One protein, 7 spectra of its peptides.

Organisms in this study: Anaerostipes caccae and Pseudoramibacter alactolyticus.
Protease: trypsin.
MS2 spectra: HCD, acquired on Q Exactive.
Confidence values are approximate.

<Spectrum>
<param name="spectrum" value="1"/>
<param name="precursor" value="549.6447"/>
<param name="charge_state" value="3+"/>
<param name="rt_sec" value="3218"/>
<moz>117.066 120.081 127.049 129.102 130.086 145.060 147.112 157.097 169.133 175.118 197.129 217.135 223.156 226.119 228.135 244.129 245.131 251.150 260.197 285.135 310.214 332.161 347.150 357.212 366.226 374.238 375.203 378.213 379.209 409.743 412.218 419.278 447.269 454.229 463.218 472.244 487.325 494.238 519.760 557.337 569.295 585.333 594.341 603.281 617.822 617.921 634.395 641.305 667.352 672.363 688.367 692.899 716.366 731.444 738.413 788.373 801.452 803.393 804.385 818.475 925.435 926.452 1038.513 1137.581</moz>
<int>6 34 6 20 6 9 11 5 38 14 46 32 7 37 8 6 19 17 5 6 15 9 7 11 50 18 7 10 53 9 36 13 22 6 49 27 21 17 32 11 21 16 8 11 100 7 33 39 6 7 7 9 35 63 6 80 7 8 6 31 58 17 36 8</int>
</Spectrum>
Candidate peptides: {"MIKDDLLSPFINLK": "confident, 99%"}
Fragment matches: imm(F) (120.08) | y1-H2O (129.10) | y1-NH3 (130.09) | y1 (147.11) | a2 (217.14) | b2 (245.13) | y2 (260.20) | internal-SPF (332.16) | y3-NH3 (357.21) | y6++ (366.23) | y3 (374.24) | internal-FIN (375.20) | y7++ (409.74) | y4 (487.33) | b5 (603.28) | y5 (634.40) | a6 (688.37) | y12-H2O++ (692.90) | b6 (716.37) | y6 (731.44) | y7-NH3 (801.45) | y7 (818.48)

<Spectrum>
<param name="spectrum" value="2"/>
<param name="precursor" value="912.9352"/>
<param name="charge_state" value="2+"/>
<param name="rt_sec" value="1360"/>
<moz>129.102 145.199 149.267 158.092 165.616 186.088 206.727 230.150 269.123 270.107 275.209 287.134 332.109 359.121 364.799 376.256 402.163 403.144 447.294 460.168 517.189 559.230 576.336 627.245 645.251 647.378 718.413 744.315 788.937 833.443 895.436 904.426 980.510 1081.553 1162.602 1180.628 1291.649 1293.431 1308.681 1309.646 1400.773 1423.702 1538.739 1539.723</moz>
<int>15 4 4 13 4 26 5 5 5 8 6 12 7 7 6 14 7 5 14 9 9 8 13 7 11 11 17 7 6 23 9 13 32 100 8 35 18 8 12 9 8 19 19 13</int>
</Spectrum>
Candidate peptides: {"NATDDQVTFDAAEATKK": "confident, 99%"}
Fragment matches: y1-H2O (129.10) | a2 (158.09) | b2 (186.09) | internal-TK (230.15) | b3-H2O (269.12) | b3-NH3 (270.11) | y2 (275.21) | b3 (287.13) | internal-TDD (332.11) | internal-DDQ (359.12) | y3 (376.26) | b4 (402.16) | internal-ATDD (403.14) | y4 (447.29) | internal-TDDQ (460.17) | b5 (517.19) | y5 (576.34) | b6-H2O (627.25) | b6 (645.25) | y6 (647.38) | y7 (718.41) | b7 (744.32) | y8 (833.44) | precursor-NH3++ (904.43) | y9 (980.51) | y10 (1081.55) | y11-H2O (1162.60) | y11 (1180.63) | y12-NH3 (1291.65) | y12 (1308.68) | y13 (1423.70) | y14 (1538.74)

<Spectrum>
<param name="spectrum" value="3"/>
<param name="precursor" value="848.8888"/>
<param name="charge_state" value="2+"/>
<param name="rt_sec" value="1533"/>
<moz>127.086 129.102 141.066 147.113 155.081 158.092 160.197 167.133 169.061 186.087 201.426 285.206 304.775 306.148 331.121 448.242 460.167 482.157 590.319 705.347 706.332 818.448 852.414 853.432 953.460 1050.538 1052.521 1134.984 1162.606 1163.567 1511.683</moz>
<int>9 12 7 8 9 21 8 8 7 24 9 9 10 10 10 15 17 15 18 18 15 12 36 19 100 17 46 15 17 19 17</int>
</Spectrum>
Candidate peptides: {"NATDDQVTFDAAEATK": "confident, 99%"}
Fragment matches: y1-H2O (129.10) | y1 (147.11) | a2 (158.09) | b2-NH3 (169.06) | b2 (186.09) | y4 (448.24) | internal-TDDQ (460.17) | y6 (590.32) | y7 (705.35) | y8 (852.41) | y9 (953.46) | y10 (1052.52) | y11-NH3 (1163.57) | y14 (1511.68)

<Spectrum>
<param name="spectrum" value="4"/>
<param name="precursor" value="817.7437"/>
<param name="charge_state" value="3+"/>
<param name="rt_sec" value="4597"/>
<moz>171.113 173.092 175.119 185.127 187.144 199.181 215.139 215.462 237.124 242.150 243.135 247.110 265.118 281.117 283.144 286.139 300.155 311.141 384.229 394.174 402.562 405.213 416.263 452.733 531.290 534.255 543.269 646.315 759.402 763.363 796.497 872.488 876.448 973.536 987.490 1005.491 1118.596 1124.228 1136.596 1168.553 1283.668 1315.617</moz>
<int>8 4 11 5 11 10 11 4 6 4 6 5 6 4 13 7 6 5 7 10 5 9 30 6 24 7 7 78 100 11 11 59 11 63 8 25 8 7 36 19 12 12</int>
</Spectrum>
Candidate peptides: {"EKFETAGIEYFYTLIDDAVAR": "confident, 99%"}
Fragment matches: internal-GI (171.11) | internal-TA (173.09) | y1 (175.12) | internal-TL-CO (187.14) | internal-TL (215.14) | internal-YT-CO (237.12) | internal-AGI (242.15) | internal-IE (243.14) | internal-YT-H2O (247.11) | internal-YT (265.12) | internal-YF-CO (283.14) | internal-DAV (286.14) | internal-GIE (300.16) | internal-YF (311.14) | b3 (405.21) | y4 (416.26) | y5 (531.29) | b4 (534.26) | y6 (646.32) | y7 (759.40) | b7 (763.36) | y8 (872.49) | b8 (876.45) | y9 (973.54) | b9 (1005.49) | y10-H2O (1118.60) | y10 (1136.60) | b10 (1168.55) | y11 (1283.67) | b11 (1315.62)

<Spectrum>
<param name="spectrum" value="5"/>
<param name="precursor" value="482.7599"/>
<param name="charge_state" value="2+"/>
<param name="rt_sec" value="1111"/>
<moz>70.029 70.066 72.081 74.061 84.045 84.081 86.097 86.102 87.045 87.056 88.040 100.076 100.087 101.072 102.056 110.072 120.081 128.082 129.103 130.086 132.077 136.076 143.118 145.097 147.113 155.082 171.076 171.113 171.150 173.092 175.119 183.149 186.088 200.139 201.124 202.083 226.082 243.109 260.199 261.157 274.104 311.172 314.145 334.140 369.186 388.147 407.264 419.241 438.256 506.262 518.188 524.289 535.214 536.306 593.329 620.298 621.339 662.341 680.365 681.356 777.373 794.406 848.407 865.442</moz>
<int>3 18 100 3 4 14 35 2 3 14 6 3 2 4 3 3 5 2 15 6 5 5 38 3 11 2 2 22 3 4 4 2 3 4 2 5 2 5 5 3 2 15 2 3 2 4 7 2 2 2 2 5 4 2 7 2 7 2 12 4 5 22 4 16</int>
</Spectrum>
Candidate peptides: {"VANSGEFIK": "confident, 99%"}
Fragment matches: imm(V) (72.08) | imm(E-H2O) (84.05) | imm(K-NH3) (84.08) | imm(L/I) (86.10) | imm(N) (87.06) | imm(E) (102.06) | imm(F) (120.08) | y1-H2O (129.10) | y1-NH3 (130.09) | a2 (143.12) | y1 (147.11) | b2 (171.11) | internal-AN (186.09) | internal-NS (202.08) | y2 (260.20) | internal-SGE (274.10) | internal-GEF (334.14) | internal-NSGE (388.15) | y3 (407.26) | y4 (536.31) | y5 (593.33) | y6 (680.37) | y7-NH3 (777.37) | y7 (794.41) | y8-NH3 (848.41) | y8 (865.44)

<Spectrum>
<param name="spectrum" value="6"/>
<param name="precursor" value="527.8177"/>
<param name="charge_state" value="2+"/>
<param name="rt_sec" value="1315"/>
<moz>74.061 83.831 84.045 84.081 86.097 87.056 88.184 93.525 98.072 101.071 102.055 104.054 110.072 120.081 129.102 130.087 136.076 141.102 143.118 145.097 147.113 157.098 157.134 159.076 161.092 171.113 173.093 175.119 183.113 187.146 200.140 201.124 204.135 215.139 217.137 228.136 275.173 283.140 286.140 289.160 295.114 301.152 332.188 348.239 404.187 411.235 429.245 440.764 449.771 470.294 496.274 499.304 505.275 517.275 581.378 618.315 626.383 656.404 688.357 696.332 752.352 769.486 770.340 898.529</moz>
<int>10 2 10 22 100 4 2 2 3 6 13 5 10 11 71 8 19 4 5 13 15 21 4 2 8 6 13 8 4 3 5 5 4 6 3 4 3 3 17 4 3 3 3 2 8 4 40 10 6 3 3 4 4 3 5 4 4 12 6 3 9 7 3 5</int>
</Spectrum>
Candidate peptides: {"GVEIKVPGAGK": "confident, 99%"}
Fragment matches: imm(E-H2O) (84.05) | imm(K-NH3) (84.08) | imm(L/I) (86.10) | imm(E) (102.06) | a2 (129.10) | y1-NH3 (130.09) | y1 (147.11) | b2 (157.10) | y2 (204.14) | y3 (275.17) | internal-PGAG (283.14) | b3 (286.14) | y4 (332.19) | y5 (429.25) | y9-H2O++ (440.76) | y9++ (449.77) | internal-VEIK (470.29) | y10++ (499.30) | b6 (626.38) | y7 (656.40) | y8 (769.49) | y9 (898.53)

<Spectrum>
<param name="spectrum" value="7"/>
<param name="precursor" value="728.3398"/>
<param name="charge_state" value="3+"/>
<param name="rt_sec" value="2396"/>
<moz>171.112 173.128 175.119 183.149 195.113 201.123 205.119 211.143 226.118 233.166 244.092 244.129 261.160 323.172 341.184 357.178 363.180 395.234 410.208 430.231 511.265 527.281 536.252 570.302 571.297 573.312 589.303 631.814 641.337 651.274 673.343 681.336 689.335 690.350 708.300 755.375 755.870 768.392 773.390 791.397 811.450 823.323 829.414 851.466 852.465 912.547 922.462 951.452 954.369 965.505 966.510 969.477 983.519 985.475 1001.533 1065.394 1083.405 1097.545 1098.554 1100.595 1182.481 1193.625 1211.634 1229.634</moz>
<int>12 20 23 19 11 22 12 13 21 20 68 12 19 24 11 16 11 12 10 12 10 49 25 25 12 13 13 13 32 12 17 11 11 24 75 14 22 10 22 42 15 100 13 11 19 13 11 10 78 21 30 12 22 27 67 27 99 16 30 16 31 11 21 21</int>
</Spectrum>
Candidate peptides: {"SKIEMTTPLVEMDGDEMTR": "confident, 99%"}
Fragment matches: y1 (175.12) | internal-PL-CO (183.15) | internal-PL (211.14) | y4 (536.25) | b5-H2O (571.30) | b5 (589.30) | y5 (651.27) | b6 (690.35) | y6 (708.30) | b7-H2O (773.39) | b7 (791.40) | y7 (823.32) | y8 (954.37) | b9-H2O (983.52) | b9 (1001.53) | y9-H2O (1065.39) | y9 (1083.41) | b10 (1100.60) | y10 (1182.48) | b11-H2O (1211.63) | b11 (1229.63)

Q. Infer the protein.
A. Isocitrate dehydrogenase [NADP] (ANACAC_00151, B0M9I3, Anaerostipes caccae).

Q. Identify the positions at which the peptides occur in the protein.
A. SKIEMTTPLVEMDGDEMTR (2-20), MIKDDLLSPFINLK (25-38), NATDDQVTFDAAEATK (50-65), NATDDQVTFDAAEATKK (50-66), GVEIKVPGAGK (141-151), EKFETAGIEYFYTLIDDAVAR (235-255), VANSGEFIK (384-392).

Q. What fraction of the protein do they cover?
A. A total of 91 of 398 residues (23%).